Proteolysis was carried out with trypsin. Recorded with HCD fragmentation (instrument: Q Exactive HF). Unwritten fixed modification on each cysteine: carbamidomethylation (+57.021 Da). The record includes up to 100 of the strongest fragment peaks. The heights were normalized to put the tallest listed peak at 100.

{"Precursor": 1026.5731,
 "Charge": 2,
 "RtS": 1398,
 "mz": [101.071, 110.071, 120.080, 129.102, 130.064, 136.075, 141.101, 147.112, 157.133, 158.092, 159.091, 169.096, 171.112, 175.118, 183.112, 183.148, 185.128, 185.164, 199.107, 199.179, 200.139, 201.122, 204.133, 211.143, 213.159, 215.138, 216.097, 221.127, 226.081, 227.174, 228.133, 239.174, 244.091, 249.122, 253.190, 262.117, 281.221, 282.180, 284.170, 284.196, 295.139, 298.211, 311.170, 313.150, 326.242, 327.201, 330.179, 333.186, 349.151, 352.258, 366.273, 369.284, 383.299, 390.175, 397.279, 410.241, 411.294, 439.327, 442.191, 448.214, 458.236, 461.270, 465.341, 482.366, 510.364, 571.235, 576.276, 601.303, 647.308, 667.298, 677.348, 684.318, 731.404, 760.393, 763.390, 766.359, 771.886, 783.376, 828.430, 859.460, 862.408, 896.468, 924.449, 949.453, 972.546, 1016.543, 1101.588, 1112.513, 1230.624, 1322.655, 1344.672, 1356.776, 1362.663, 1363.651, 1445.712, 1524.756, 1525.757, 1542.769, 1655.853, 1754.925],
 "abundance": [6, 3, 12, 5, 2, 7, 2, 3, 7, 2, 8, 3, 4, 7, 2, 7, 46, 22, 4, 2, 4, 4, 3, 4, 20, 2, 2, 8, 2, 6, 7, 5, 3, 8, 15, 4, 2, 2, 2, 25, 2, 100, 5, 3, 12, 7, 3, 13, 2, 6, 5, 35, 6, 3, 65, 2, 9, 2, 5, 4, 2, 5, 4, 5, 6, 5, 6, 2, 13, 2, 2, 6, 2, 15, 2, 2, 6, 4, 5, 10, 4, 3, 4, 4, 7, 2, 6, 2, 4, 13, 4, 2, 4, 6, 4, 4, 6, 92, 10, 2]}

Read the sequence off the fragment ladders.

Precursor neutral mass is 2051.132 Da (m/z 1026.5731, charge state 2+).

We read the y series from the C-terminus, starting from water plus a proton (19.018):
y1 175.118: +156.100 = R
y3 333.186: +158.068 = tentatively A + S, or G + T, order unknown
y4 448.214: +115.028 = D
y5 576.276: +128.062 = Q
y6 647.308: +71.032 = A
y7 760.393: +113.085 = L/I
y8 859.460: +99.067 = V
y9 972.546: +113.086 = L/I
y10 1101.588: +129.042 = E
y11 1230.624: +129.036 = E
y12 1344.672: +114.048 = N
y13 1445.712: +101.040 = T
y14 1542.769: +97.057 = P
y15 1655.853: +113.084 = L/I
y16 1754.925: +99.072 = V
Difference between MH+ and the last y ion: 297.21 = a stretch that the mass alone does not identify

b series | from N-terminus | start H+ (1.007):
b2 185.128: +184.121 = tentatively A + L/I, order unknown
b3 298.211: +113.083 = L/I
b4 397.279: +99.068 = V
b5 510.364: +113.085 = L/I

That gives [184.121]LVLPTNEELVLAQD[158.068]R; these steps do not settle the rest. I and L are not distinguished.

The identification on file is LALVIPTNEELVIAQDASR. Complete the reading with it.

LA accounts for the 184.121 gap (calc. 184.121).
AS accounts for the 158.068 gap (calc. 158.069).
Its calculated mass is 2051.126 Da, and the precursor gives 2051.132.

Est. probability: 0.90
Annotated peaks: 298.21 b3, 1542.77 y14, 397.28 b4, 185.13 b2, 369.28 a4, 284.20 int ALV, 185.16 int LV-CO, 213.16 int LV, 760.39 y7, 647.31 y6, 333.19 y3, 326.24 int LVI, 1655.85 y15, 859.46 y8, 157.13 a2, 175.12 y1, 972.55 y9, 183.15 int IP-CO, 1101.59 y10, 101.07 imm. Q, 510.36 b5, 771.89 y14++, 1525.76 y14-NH3, 684.32 int PTNEEL, 576.28 y5, 571.24 int PTNEE, 482.37 a5, 828.43 y15++, 442.19 int PTNE, 211.14 int IP, 1230.62 y11, 1524.76 y14-H2O, 1445.71 y13, 448.21 y4, 171.11 int PT-CO, 1344.67 y12, 199.11 int PT, 244.09 int NE, 313.15 int PTN, 295.14 int PTN-H2O, 216.10 int TN, 158.09 y1-NH3, 1754.93 y16, 226.08 int NE-H2O